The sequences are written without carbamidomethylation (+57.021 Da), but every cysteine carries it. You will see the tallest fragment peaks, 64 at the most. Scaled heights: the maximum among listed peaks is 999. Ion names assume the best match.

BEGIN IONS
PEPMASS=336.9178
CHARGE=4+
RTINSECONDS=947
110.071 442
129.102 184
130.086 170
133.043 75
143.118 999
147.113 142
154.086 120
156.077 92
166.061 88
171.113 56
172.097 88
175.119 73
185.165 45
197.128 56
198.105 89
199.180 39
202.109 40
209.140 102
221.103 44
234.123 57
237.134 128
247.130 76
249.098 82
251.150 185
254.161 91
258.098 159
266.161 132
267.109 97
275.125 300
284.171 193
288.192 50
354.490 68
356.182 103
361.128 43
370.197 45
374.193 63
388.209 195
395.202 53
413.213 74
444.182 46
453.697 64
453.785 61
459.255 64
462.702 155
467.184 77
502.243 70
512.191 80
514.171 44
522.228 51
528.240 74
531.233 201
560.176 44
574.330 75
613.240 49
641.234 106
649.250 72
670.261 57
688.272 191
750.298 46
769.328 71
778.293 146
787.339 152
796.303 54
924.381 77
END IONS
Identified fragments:
y1 +K	147.113
y2 +H	284.171
y3 +E	413.213
y4 +D	528.240
y5 +C	688.272
y6 +V	787.339
y7 2+ +H	462.702
y8 2+ +H	531.233
y8 3+	354.490
b2 +GI	171.113
y1-H2O	129.102
y1-NH3	130.086
y2-H2O	266.161
y3-H2O	395.202
y3-H2O 2+	198.105
y5-H2O	670.261
y6-H2O	769.328
y7-H2O 2+	453.697
y8-H2O 2+	522.228
a2	143.118
int(HV-CO)	209.140
int(HV)	237.134
int(HH-CO)	247.130
int(EH-H2O)	249.098
int(IH)	251.150
int(EH)	267.109
int(HH)	275.125
int(HHV)	374.193
int(IHH)	388.209
int(HVCD)	512.191
imm H	110.071
imm C(cam)	133.043
Peptide candidates:
1. GIIHHVCDEHK (prob. 99%)
Chemical formula: C57H89N19O17S
Theoretical neutral mass: 1343.6405 Da
Precursor mass error: +1.2 ppm
Intensity explained: 69%
Measured neutral mass: 1343.642 Da
Order not shown by the fragments: G1-I2

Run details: Sample species: Homo sapiens. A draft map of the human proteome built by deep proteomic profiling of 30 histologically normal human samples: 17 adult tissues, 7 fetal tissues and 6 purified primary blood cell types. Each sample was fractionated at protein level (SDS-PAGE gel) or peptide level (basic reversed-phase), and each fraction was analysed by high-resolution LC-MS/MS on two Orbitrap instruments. Sample conditions: clinical group: histologically normal; time: adult; material: ovary; extract: basic reversed-phase peptide fractionation; method: basic reversed-phase fractionation, LTQ Orbitrap Elite; fraction: 24. The digest was prepared with trypsin. Fragmentation: HCD.